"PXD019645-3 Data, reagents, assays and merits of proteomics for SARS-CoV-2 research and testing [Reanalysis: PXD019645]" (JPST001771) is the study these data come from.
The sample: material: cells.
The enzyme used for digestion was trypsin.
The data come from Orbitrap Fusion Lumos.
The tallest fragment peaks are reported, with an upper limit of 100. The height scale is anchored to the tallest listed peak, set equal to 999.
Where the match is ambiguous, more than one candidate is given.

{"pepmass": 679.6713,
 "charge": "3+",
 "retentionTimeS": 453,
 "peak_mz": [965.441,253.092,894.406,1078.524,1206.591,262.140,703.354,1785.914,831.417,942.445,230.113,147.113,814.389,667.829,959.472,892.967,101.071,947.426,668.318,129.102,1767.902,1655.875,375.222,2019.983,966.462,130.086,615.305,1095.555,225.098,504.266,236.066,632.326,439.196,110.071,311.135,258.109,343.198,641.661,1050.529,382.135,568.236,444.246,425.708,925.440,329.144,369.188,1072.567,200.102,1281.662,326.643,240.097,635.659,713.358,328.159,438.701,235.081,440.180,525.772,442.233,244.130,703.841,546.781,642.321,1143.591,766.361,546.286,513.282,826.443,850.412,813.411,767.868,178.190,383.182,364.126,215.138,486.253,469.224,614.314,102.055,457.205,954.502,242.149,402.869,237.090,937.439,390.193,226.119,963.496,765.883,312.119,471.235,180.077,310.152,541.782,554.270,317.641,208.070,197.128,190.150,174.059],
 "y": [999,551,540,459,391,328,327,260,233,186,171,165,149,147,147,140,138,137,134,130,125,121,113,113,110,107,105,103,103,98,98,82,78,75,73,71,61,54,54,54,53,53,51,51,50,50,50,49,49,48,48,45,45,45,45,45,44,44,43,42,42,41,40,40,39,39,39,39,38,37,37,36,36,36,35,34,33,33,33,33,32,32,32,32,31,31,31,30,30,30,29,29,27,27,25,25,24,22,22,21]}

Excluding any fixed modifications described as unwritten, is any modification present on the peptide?
Modifications to report: none.

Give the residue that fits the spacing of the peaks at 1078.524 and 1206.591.
Difference 128.067, in line with glutamine (Q) (residue mass 128.059).

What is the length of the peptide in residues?
It has 17 residues.

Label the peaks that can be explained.
147.113  y1
262.140  y2
375.222  y3
504.266  y4
632.326  y5
703.354  y6
831.417  y7
959.472  y8
1072.567  y9
1143.591  y10
1655.875  y14
892.967  y15^2
253.092  b2
382.135  b3
326.643  b5^2
383.182  b6^2
894.406  b7
965.441  b8
1078.524  b9
1206.591  b10
667.829  b11^2
129.102  y1-H2O
130.086  y1-NH3
244.130  y2-H2O
486.253  y4-H2O
614.314  y5-H2O
615.305  y5-NH3
813.411  y7-H2O
814.389  y7-NH3
942.445  y8-NH3
471.235  y8-H2O^2
1767.902  y15-NH3
235.081  b2-H2O
364.126  b3-H2O
317.641  b5-H2O^2
438.701  b7-H2O^2
439.196  b7-NH3^2
947.426  b8-H2O
937.439  b16-NH3^2
225.098  a2
1050.529  a9
200.102  internal QA
230.113  internal QE-CO
240.097  internal QE-H2O
242.149  internal LQ
258.109  internal QE
311.135  internal AQE-H2O
328.159  internal QQA
329.144  internal AQE
442.233  internal EALQ
457.205  internal QAQE
101.071  imm Q
102.055  imm E
110.071  imm H

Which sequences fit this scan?
* DHENRLEALQQAQEIDK (very strong, 99%)